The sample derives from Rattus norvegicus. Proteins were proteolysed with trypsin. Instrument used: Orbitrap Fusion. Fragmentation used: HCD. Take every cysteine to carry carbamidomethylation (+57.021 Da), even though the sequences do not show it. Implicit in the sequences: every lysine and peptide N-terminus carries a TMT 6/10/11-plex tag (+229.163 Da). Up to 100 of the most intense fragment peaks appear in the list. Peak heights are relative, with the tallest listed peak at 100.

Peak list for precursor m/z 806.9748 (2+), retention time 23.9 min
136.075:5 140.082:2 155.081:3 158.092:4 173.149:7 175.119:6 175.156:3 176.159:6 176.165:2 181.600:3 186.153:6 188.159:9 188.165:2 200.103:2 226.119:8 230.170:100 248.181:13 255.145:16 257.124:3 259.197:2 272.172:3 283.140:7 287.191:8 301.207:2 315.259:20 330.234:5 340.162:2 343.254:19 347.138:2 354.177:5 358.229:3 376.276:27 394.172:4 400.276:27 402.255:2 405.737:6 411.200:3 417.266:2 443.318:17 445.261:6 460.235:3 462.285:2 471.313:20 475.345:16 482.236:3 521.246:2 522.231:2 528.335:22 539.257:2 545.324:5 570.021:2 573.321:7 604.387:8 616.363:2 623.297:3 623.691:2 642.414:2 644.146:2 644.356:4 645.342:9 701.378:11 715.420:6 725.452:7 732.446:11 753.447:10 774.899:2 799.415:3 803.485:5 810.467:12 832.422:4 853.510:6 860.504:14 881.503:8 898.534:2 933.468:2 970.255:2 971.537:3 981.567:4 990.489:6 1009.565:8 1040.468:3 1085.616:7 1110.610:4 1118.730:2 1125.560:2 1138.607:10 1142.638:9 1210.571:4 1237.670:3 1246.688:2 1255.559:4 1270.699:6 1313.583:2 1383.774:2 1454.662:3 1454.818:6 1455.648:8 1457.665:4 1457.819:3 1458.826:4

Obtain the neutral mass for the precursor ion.
It comes to 1611.935 Da, via (m/z − 1.00728) × 2.

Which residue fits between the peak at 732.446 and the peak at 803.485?
The residue matching the gap of 71.039 is alanine (A), residue mass 71.037.

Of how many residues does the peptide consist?
It contains 12 residues.

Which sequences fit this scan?
LGAGPQGAQEVK
Confidence in the match: near certain, 99%

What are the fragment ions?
[(155.081, "int(GP)"), (200.103, "int(AQ)"), (226.119, "int(PQ)"), (230.170, "cleaved tag"), (257.124, "int(QGA)"), (283.140, "int(GPQ)"), (315.259, "a1"), (340.162, "int(GPQG)"), (343.254, "b1"), (354.177, "int(AGPQ)"), (376.276, "y1"), (400.276, "b2"), (443.318, "a3"), (471.313, "b3"), (475.345, "y2"), (482.236, "int(PQGAQ)"), (528.335, "b4"), (604.387, "y3"), (715.420, "y4-NH3"), (725.452, "a6"), (732.446, "y4"), (753.447, "b6"), (803.485, "y5"), (810.467, "b7"), (853.510, "a8"), (860.504, "y6"), (881.503, "b8"), (971.537, "y7-NH3"), (981.567, "a9"), (1009.565, "b9"), (1085.616, "y8"), (1110.610, "a10"), (1138.607, "b10"), (1142.638, "y9"), (1237.670, "b11"), (1270.699, "y11")]

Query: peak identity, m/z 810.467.
m/z 810.467 is identified as b7, representing the first 7 residues (LGAGPQG), charge 1+.